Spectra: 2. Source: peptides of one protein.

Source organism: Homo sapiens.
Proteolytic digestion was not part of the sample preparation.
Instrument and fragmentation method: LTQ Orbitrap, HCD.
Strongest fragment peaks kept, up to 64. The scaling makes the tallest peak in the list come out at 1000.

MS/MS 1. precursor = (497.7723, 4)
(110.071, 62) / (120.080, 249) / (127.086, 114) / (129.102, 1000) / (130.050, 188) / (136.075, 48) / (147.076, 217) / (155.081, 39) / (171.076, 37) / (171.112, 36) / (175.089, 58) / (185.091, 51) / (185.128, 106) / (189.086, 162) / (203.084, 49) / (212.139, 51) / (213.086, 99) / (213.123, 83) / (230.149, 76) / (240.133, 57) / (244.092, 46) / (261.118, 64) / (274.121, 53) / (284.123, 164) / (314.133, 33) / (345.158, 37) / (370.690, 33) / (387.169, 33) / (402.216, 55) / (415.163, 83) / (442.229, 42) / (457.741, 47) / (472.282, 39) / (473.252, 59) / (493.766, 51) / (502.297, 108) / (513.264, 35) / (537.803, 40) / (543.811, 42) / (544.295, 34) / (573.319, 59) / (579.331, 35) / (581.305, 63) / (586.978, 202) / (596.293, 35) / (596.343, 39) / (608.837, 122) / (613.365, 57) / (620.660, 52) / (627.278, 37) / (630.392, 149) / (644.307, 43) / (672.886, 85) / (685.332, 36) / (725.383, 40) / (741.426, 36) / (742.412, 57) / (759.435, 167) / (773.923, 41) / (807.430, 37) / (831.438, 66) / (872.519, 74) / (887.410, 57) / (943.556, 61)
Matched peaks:
mz,ion
147.076,y1 +Q
261.118,y2 +N
502.297,y4 +KL
630.392,y5 +K
759.435,y6 +E
872.519,y7 +L
943.556,y8 +A
472.282,y8²⁺
537.803,y9²⁺ +M
573.319,y10²⁺ +A
608.837,y11²⁺ +A
672.886,y12²⁺ +K
773.923,y14²⁺ +AM
831.438,y15²⁺ +D
586.978,y16³⁺ +P
620.660,y17³⁺ +T
230.149,b2 +KT
442.229,b4 +PD
513.264,b5 +A
644.307,b6 +M
457.741,b9²⁺ +KAA
130.050,y1-NH3
244.092,y2-NH3
613.365,y5-NH3
741.426,y6-H2O
742.412,y6-NH3
212.139,b2-H2O
213.123,b2-NH3
627.278,b6-NH3
175.089,int. AM-CO
185.091,int. PD-CO
185.128,int. AL
203.084,int. AM
213.086,int. PD
274.121,int. AAM
284.123,int. PDA
314.133,int. TPD
345.158,int. AAMA
402.216,int. AMKA
415.163,int. PDAM
Top hit: KTPDAMKAAMALEKKLNQ (firm)

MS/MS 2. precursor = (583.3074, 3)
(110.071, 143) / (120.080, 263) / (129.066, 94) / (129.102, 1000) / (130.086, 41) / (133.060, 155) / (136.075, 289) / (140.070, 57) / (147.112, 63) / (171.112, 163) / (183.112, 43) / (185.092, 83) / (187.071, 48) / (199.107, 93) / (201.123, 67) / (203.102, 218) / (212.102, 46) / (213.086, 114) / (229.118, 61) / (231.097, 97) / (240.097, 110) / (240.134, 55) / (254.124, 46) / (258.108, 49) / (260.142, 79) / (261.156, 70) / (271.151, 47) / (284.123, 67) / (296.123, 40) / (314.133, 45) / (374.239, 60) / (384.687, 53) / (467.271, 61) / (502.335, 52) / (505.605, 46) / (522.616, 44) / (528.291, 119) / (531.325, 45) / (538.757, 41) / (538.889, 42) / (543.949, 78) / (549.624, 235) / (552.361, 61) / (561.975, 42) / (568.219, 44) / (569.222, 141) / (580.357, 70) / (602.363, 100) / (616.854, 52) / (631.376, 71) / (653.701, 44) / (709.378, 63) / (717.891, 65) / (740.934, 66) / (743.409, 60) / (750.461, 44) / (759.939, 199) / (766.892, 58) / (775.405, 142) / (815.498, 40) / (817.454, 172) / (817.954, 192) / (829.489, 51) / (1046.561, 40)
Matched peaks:
mz,ion
133.060,y1 +N
374.239,y3 +KL
502.335,y4 +K
631.376,y5 +E
815.498,y7 +AL
616.854,y11²⁺
717.891,y13²⁺ +AM
775.405,y14²⁺ +D
549.624,y15³⁺ +P
199.107,b2 +TP
314.133,b3 +D
229.118,y2-NH3
709.378,y13-NH3²⁺
743.409,y14-CH4SO²⁺
766.892,y14-NH3²⁺
296.123,b3-H2O
384.687,b8-H2O²⁺
171.112,a2
561.975,parent-CH4SO³⁺
Top hit: TPDAMKAAM[Oxidation]ALEKKLN (good) or TPDAM[Oxidation]KAAMALEKKLN (speculative)

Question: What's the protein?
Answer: Ferritin light chain (FTL, P02792).

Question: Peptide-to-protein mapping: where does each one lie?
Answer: KTPDAMKAAMALEKKLNQ (92-109), TPDAMKAAMALEKKLN (93-108).

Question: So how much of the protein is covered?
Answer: 18 of its 175 residues (10%).